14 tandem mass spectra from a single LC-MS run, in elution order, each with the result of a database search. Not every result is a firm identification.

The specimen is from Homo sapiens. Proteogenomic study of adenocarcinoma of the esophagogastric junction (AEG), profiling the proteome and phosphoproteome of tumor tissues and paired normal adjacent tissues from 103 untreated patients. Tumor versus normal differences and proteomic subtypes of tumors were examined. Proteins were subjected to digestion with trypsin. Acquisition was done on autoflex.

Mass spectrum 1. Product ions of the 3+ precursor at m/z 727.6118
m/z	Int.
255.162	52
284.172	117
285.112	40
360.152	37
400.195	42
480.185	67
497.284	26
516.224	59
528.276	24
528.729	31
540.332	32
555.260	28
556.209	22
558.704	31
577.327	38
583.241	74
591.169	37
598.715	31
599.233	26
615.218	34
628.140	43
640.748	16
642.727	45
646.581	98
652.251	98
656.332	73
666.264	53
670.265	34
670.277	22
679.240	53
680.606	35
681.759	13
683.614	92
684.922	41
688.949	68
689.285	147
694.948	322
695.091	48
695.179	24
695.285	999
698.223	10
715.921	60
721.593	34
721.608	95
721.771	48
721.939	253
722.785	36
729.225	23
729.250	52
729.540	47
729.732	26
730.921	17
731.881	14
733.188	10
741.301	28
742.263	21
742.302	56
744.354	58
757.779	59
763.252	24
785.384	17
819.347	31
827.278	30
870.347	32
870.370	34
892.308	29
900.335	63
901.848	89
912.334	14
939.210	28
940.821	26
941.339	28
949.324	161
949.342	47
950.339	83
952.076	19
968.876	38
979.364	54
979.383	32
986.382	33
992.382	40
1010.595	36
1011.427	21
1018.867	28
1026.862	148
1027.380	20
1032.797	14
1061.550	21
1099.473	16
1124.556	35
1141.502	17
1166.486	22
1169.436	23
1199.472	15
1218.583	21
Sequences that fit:
  KDDSHSAEDS[Phospho]EDEKEDHK (0.95)
Identified fragments: 284.172 (y2), 656.332 (y5), 785.384 (y6), 598.715 (y9^2+), 1026.862 (y17^2+), 583.241 (b5), 670.277 (b6), 870.370 (b8), 763.252 (b13^2+), 949.342 (b16^2+), 1011.427 (y8-H2O), 819.347 (y14-H3PO4^2+), 900.335 (b16-H3PO4^2+), 940.821 (b16-NH3^2+), 968.876 (b17-H3PO4^2+), 694.948 (parent-H3PO4^3+), 721.608 (parent-H2O^3+), 721.939 (parent-NH3^3+)

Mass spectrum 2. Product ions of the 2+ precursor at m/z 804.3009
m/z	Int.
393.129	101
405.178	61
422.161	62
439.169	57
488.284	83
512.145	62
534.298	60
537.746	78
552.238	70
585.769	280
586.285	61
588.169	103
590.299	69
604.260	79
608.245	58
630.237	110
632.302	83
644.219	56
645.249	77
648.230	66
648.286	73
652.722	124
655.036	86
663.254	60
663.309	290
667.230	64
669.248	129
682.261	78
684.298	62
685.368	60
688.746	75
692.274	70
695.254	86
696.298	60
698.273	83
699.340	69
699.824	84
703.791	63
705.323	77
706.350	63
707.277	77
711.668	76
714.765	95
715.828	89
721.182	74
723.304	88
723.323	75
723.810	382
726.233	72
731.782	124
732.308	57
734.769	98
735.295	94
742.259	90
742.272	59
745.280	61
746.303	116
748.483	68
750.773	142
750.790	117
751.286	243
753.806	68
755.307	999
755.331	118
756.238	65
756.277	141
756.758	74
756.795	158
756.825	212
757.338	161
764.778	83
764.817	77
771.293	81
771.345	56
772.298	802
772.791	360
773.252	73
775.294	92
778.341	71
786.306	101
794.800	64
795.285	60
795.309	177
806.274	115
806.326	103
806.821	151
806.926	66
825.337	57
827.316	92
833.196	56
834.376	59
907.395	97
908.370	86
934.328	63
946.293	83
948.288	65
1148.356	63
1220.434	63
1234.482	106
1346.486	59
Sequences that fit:
  KM[Oxidation]ES[Phospho]EEDSNWEK (0.99)
Identified fragments: 663.309 (y5), 778.341 (y6), 907.395 (y7), 405.178 (b3), 934.328 (b8-H3PO4), 1234.482 (b10-H3PO4), 682.261 (b11-H3PO4^2+), 755.307 (parent-H3PO4^2+), 772.298 (parent-CH4SO^2+), 795.285 (parent-H2O^2+)

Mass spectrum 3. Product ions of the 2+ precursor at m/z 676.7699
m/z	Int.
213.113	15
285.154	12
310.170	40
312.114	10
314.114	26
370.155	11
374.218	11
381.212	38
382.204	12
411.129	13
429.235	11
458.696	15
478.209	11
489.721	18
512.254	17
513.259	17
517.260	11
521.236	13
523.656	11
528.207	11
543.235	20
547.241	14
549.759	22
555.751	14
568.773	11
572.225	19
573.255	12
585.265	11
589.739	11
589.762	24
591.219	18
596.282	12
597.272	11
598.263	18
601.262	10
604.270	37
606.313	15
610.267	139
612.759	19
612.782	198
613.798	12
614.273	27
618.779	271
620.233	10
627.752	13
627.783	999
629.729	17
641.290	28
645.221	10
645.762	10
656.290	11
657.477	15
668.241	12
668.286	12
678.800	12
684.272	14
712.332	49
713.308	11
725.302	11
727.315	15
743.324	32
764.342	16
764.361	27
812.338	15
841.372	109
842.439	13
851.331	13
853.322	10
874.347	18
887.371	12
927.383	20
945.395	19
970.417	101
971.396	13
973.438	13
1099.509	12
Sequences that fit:
  S[Phospho]SKEEAEMAYK (0.75)
  SS[Phospho]KEEAEMAYK (0.25)
Positional isomers that this scan does not fully resolve.
Identified fragments (first sequence): 381.212 (y3), 512.254 (y4), 641.290 (y5), 712.332 (y6), 841.372 (y7), 970.417 (y8), 549.759 (y9^2+), 285.154 (b3-H3PO4), 543.235 (b5-H3PO4), 614.273 (b6-H3PO4), 743.324 (b7-H3PO4), 945.395 (b9-H3PO4), 627.783 (parent-H3PO4^2+)

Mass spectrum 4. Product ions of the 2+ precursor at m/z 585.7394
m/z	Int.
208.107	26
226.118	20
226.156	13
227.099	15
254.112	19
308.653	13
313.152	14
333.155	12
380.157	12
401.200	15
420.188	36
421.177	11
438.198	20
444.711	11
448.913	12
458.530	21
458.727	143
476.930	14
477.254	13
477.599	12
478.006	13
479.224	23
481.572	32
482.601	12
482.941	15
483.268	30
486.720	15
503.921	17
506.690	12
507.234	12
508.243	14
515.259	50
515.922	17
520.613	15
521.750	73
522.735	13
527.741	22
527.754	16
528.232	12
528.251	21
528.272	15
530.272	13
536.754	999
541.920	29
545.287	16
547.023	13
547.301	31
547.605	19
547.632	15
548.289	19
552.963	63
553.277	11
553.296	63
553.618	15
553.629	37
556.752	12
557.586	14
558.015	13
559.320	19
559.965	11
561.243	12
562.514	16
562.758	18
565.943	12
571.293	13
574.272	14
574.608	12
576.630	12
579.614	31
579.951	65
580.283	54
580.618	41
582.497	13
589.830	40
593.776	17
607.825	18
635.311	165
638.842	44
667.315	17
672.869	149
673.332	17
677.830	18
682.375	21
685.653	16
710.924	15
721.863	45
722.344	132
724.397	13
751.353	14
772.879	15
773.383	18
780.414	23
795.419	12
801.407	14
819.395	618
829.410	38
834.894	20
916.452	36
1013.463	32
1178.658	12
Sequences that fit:
  SS[Phospho]PPSPAYER (0.65)
  S[Phospho]SPPSPAYER (0.25)
Positional isomers that this scan does not fully resolve.
Identified fragments (first sequence): 635.311 (y5), 722.344 (y6), 819.395 (y7), 916.452 (y8), 458.727 (y8^2+), 401.200 (y7-H2O^2+), 254.112 (b3-H3PO4), 438.198 (b5-H3PO4), 536.754 (parent-H3PO4^2+)

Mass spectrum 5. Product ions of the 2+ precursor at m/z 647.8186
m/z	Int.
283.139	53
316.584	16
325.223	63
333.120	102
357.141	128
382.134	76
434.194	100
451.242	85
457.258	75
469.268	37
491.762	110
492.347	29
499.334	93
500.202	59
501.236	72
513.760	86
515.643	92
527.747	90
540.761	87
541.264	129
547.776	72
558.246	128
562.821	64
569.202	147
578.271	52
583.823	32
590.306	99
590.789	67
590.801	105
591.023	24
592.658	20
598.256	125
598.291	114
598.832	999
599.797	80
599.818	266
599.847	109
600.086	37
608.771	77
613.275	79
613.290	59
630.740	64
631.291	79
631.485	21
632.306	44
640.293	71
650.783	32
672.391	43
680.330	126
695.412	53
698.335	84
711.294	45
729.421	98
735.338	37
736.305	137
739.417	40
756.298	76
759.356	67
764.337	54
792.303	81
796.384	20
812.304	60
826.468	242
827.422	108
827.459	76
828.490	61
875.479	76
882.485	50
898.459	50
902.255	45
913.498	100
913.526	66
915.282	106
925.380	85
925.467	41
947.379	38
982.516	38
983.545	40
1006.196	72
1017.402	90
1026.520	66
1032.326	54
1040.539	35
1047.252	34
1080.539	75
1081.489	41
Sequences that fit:
  TLS[Phospho]SPTEPVKR (0.90)
Identified fragments: 499.334 (y4), 729.421 (y6), 826.468 (y7), 913.498 (y8), 457.258 (y8^2+), 540.761 (y9^2+), 382.134 (b3), 982.516 (y9-H3PO4), 491.762 (y9-H3PO4^2+), 698.335 (b7-H3PO4), 598.832 (parent-H3PO4^2+), 325.223 (internal-PVK)

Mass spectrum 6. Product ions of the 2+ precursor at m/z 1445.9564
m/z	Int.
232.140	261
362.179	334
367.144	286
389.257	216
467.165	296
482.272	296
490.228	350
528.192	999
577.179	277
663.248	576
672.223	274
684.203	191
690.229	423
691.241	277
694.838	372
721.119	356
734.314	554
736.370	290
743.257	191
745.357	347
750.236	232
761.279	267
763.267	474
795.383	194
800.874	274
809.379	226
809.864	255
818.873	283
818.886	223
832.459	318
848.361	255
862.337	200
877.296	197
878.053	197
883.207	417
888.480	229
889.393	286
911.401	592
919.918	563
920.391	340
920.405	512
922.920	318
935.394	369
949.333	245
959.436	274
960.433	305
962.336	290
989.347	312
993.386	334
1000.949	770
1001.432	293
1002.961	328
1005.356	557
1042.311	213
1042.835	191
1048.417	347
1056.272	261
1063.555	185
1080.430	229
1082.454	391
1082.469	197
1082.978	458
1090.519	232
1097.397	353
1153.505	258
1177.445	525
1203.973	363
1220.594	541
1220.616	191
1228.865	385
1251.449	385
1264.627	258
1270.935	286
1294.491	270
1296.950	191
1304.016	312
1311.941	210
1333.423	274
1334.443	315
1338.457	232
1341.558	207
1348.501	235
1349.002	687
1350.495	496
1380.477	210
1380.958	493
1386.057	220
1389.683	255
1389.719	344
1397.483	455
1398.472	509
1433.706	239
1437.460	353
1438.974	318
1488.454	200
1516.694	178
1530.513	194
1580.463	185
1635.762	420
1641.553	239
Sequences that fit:
  DGES[Phospho]DGFADEEES[Phospho]GEEGEEDQEEGR (0.90)
Identified fragments: 232.140 (y2), 490.228 (y4), 862.337 (y7), 1048.417 (y9), 1177.445 (y10), 1530.513 (y13), 1641.553 (y14-H2O), 690.229 (b7-H3PO4), 761.279 (b8-H3PO4), 1005.356 (b10-H3PO4), 1437.460 (parent-NH3^2+)

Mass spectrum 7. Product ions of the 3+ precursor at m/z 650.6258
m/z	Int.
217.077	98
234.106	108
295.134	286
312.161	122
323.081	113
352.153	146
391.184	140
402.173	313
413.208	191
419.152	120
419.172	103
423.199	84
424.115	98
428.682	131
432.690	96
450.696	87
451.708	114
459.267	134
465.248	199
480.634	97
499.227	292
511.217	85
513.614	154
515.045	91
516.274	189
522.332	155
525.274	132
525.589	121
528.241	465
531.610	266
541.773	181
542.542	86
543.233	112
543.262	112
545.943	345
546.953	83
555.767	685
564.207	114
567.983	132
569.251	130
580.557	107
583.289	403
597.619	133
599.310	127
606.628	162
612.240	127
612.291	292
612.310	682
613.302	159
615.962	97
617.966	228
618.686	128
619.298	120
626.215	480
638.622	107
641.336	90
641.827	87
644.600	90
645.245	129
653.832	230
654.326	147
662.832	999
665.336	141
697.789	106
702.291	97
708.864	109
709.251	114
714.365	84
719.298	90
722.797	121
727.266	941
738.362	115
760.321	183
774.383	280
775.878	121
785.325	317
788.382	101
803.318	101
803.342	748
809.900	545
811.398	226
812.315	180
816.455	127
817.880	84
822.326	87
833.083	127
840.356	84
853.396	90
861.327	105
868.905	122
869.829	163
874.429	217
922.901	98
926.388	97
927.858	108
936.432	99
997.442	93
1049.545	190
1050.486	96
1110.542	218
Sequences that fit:
  SGHHPGETPPLITPGS[Phospho]AQS (0.98)
Identified fragments: 234.106 (y2), 626.215 (y6), 727.266 (y7), 840.356 (y8), 1050.486 (y10), 419.172 (b4), 702.291 (b7), 803.342 (b8), 402.173 (b8^2+), 450.696 (b9^2+), 997.442 (b10), 499.227 (b10^2+), 1110.542 (b11), 555.767 (b11^2+), 612.310 (b12^2+), 662.832 (b13^2+), 528.241 (y6-H3PO4), 709.251 (y7-H2O), 822.326 (y8-H2O), 1049.545 (y11-H3PO4), 785.325 (b8-H2O), 653.832 (b13-H2O^2+), 774.383 (b16-H3PO4^2+), 809.900 (b17-H3PO4^2+), 391.184 (a4), 617.966 (parent-H3PO4^3+)

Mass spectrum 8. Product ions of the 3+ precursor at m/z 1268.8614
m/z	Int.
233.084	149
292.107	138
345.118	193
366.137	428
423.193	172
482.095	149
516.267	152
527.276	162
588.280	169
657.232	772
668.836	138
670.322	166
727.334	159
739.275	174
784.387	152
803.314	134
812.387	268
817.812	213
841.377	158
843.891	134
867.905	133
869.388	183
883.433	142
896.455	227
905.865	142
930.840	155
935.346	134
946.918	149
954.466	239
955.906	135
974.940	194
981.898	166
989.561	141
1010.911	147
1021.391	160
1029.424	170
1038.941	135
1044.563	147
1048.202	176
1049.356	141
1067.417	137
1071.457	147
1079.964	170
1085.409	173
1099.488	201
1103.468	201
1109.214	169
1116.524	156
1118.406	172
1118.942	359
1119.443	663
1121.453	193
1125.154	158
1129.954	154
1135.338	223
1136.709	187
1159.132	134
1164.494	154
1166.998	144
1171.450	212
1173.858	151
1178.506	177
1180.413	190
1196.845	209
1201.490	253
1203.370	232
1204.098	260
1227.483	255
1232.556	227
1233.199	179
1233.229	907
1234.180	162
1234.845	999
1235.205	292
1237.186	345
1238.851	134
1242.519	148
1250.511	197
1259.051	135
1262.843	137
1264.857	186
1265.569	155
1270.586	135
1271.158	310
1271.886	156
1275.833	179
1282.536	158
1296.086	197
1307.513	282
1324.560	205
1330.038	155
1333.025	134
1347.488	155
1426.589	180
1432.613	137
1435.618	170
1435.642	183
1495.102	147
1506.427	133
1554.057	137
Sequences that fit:
  REPGETAAAAGPEDTDPGPEGS[Phospho]EVGEADGEAEAAAEER (0.55)
  something else (0.45)
Identified fragments: 1118.942 (y22^2+), 670.322 (b6), 812.387 (b8), 883.433 (b9), 954.466 (b10), 727.334 (b15^2+), 974.940 (b20^2+), 1201.490 (y12-NH3), 423.193 (b4-NH3), 1435.642 (b15-H2O), 1262.843 (parent-H2O^3+), 1119.443 (y22^2+ M+1)

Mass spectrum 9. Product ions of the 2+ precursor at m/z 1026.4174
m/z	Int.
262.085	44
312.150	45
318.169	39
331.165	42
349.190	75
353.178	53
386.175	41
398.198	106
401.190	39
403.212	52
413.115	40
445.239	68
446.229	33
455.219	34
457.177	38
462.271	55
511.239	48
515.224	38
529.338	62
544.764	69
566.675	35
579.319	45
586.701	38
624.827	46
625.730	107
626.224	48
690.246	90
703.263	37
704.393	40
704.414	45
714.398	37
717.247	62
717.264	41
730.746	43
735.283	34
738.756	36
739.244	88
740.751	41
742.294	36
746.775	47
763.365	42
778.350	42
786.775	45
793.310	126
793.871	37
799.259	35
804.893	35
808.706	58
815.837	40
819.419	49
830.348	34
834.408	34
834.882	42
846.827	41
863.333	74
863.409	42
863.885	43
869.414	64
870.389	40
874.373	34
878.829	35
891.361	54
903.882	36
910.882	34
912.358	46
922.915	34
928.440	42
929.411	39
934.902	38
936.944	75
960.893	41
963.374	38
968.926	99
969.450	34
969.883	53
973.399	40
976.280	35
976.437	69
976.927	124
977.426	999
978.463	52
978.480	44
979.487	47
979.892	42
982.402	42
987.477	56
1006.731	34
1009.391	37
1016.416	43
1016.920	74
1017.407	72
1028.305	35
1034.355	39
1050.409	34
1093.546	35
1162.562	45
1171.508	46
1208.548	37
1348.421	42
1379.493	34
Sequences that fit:
  NDREYDS[Phospho]GDTDEIIAMK (0.85)
  NDREYDSGDT[Phospho]DEIIAMK (0.10)
Positional isomers that this scan does not fully resolve.
Identified fragments (first sequence): 349.190 (y3), 462.271 (y4), 704.393 (y6), 819.419 (y7), 386.175 (b3), 515.224 (b4), 793.310 (b6), 566.675 (b9^2+), 1348.421 (b11), 739.244 (b12^2+), 445.239 (y4-NH3), 960.893 (y16-NH3^2+), 1034.355 (b9-H3PO4), 625.730 (b11-H3PO4^2+), 1379.493 (b12-H3PO4), 690.246 (b12-H3PO4^2+), 746.775 (b13-H3PO4^2+), 786.775 (b13-H2O^2+), 878.829 (b15-H2O^2+), 977.426 (parent-H3PO4^2+), 1017.407 (parent-H2O^2+)

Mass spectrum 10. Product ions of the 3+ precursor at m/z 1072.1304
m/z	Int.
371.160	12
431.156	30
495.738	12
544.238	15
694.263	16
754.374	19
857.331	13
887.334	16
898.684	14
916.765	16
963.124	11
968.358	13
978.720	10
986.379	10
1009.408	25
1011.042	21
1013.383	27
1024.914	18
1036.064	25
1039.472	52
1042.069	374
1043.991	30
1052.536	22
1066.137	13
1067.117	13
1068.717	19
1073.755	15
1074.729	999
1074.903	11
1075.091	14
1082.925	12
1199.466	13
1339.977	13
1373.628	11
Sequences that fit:
  TEAS[Phospho]PESM[Oxidation]LSPSHGSNPIEDPLEAETQHK (0.35)
  TEASPESM[Oxidation]LS[Phospho]PSHGSNPIEDPLEAETQHK (0.10)
  something else (0.55)
Positional isomers that this scan does not fully resolve.
Identified fragments (first sequence): 1052.536 (y9), 1373.628 (y25^2+), 371.160 (b4-H3PO4), 1039.472 (parent-H3PO4^3+), 1066.137 (parent-H2O^3+)

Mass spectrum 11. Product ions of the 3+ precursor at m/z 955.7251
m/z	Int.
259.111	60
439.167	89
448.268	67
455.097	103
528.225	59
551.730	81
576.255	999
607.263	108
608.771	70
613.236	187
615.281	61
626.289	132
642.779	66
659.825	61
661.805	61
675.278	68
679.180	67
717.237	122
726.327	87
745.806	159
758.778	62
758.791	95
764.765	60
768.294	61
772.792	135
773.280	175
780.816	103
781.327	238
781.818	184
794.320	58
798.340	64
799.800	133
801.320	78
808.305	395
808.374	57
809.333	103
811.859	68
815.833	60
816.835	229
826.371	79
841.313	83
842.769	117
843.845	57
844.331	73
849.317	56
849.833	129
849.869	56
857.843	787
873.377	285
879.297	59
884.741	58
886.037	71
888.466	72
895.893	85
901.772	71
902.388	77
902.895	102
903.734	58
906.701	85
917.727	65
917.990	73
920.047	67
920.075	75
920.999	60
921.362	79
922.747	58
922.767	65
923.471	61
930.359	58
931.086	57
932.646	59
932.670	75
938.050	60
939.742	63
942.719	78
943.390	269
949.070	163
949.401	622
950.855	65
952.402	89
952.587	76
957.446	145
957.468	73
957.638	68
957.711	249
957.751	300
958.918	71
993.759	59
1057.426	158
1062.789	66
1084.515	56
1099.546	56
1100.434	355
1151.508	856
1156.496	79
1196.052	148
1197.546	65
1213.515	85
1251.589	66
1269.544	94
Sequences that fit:
  QENSNAC[Carbamidomethyl]HEMDDIAVPQEALSSS[Phospho]PR (0.70)
  QENSNAC[Carbamidomethyl]HEMDDIAVPQEALS[Phospho]SSPR (0.10)
  QENSNAC[Carbamidomethyl]HEMDDIAVPQEALSS[Phospho]SPR (0.10)
Positional isomers that this scan does not fully resolve.
Identified fragments (first sequence): 439.167 (y3), 613.236 (y5), 726.327 (y6), 1151.508 (y10), 576.255 (y10^2+), 772.792 (b13^2+), 808.305 (b14^2+), 857.843 (b15^2+), 799.800 (b14-NH3^2+), 849.317 (b15-NH3^2+)

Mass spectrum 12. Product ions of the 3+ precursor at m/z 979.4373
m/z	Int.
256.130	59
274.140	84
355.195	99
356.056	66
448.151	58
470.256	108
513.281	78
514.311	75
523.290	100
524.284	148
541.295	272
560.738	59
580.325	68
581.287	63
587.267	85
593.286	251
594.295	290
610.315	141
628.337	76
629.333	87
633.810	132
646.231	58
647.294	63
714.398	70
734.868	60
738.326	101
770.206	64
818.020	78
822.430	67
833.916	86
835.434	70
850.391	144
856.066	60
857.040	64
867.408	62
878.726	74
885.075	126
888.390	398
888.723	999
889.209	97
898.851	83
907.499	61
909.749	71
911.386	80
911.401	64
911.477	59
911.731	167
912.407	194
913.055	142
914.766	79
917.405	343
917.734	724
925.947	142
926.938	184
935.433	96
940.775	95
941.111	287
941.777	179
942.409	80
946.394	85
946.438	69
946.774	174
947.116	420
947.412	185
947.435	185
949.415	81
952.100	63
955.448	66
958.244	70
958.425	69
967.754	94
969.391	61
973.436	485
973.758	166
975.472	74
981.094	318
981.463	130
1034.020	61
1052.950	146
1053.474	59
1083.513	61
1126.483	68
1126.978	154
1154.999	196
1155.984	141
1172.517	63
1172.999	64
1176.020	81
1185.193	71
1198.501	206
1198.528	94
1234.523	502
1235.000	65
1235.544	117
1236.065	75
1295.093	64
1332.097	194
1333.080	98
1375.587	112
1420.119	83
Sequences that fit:
  VSSPVASGM[Oxidation]SS[Phospho]PSGGSTVSFSHTLPDFSK (0.55)
  VSSPVASGM[Oxidation]S[Phospho]SPSGGSTVSFSHTLPDFSK (0.15)
  VSSPVASGM[Oxidation]SSPSGGSTVS[Phospho]FSHTLPDFSK (0.05)
  VSSPVASGM[Oxidation]SSPSGGSTVSFS[Phospho]HTLPDFSK (0.05)
  something else (0.20)
Positional isomers that this scan does not fully resolve.
Identified fragments (first sequence): 593.286 (y5), 833.916 (y16^2+), 925.947 (y18^2+), 1052.950 (y20^2+), 1126.483 (y21^2+), 1154.999 (y22^2+), 1198.501 (y23^2+), 1332.097 (y26^2+), 888.390 (y26^3+), 1375.587 (y27^2+), 917.405 (y27^3+), 274.140 (b3), 470.256 (b5), 541.295 (b6), 628.337 (b7), 1172.517 (b24^2+), 581.287 (y10-NH3^2+), 256.130 (b3-H2O), 523.290 (b6-H2O), 610.315 (b7-H2O), 946.774 (parent-H3PO4^3+), 973.436 (parent-H2O^3+), 973.758 (parent-NH3^3+), 355.195 (internal-SPVA), 888.723 (y26^3+ M+1), 917.734 (y27^3+ M+1), 947.116 (parent-H3PO4^3+ M+1), 1126.978 (y21^2+ M+1)

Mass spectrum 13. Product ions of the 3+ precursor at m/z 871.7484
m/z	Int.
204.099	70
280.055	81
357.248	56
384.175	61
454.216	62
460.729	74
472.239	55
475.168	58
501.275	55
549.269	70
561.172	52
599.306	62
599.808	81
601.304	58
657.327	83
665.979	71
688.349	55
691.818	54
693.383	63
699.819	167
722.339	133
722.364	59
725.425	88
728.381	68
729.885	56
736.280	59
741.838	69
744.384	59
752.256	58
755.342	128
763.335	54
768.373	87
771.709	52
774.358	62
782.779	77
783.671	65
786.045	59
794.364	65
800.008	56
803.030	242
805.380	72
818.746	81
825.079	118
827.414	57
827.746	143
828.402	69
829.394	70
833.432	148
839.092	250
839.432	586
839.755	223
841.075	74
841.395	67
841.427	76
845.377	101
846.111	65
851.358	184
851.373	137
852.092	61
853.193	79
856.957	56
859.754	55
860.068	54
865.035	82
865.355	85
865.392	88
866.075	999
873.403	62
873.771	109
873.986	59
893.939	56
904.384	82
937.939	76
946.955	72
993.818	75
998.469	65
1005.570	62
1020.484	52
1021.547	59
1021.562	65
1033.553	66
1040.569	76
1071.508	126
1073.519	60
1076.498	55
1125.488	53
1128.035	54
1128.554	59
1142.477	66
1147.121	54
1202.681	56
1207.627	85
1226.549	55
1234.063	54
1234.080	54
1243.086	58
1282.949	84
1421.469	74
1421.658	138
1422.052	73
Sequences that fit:
  QTELFAHFIQPAAQKT[Phospho]PTS[Phospho]PLK (0.75)
  QTELFAHFIQPAAQKT[Phospho]PT[Phospho]SPLK (0.10)
Positional isomers that this scan does not fully resolve.
Identified fragments (first sequence): 357.248 (y3), 722.339 (y6), 699.819 (y12^2+), 893.939 (y15^2+), 1071.508 (y18^2+), 1128.035 (y19^2+), 1243.086 (y21^2+), 472.239 (b4), 827.414 (b7), 1234.080 (b21^2+), 805.380 (y7-H3PO4), 1142.477 (y9-NH3), 755.342 (y13-NH3^2+), 601.304 (b5-H2O), 599.306 (b10-H2O^2+), 599.808 (b10-NH3^2+), 937.939 (b16-NH3^2+), 1128.554 (b20-H3PO4^2+), 839.092 (parent-H3PO4^3+), 866.075 (parent-NH3^3+), 839.432 (parent-H3PO4^3+ M+1)

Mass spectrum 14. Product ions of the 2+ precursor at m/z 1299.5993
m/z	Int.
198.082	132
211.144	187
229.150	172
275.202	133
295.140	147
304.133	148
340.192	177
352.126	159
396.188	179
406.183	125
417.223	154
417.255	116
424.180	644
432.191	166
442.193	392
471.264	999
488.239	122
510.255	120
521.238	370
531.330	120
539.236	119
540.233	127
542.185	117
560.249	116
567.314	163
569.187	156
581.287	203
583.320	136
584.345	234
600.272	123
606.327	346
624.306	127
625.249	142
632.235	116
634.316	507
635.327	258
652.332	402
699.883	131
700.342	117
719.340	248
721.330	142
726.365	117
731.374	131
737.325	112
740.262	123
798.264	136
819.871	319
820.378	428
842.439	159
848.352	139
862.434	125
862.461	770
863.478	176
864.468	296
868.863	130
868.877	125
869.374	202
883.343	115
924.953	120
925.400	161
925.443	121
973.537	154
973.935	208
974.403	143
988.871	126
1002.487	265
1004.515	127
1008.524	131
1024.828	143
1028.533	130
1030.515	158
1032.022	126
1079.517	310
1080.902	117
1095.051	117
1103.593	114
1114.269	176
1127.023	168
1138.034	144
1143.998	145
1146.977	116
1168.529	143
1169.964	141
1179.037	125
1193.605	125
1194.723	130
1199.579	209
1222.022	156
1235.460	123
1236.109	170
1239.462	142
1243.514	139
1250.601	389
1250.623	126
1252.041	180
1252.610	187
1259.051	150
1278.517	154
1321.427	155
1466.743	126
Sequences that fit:
  EPSQPLPLPSEGS[Phospho]LEDEELPAQR (0.60)
  EPSQPLPLPS[Phospho]EGSLEDEELPAQR (0.30)
Positional isomers that this scan does not fully resolve.
Identified fragments (first sequence): 471.264 (y4), 584.345 (y5), 842.439 (y7), 1199.579 (y10), 868.877 (y15^2+), 925.400 (y16^2+), 973.935 (y17^2+), 442.193 (b4), 539.236 (b5), 652.332 (b6), 862.461 (b8), 567.314 (y5-NH3), 819.871 (y15-H3PO4^2+), 924.953 (y17-H3PO4^2+), 424.180 (b4-H2O), 521.238 (b5-H2O), 634.316 (b6-H2O), 731.374 (b7-H2O), 1028.533 (b10-H2O), 1250.623 (parent-H3PO4^2+), 581.287 (internal-PLPSEG), 820.378 (y15-H3PO4^2+ M+1), 869.374 (y15^2+ M+1)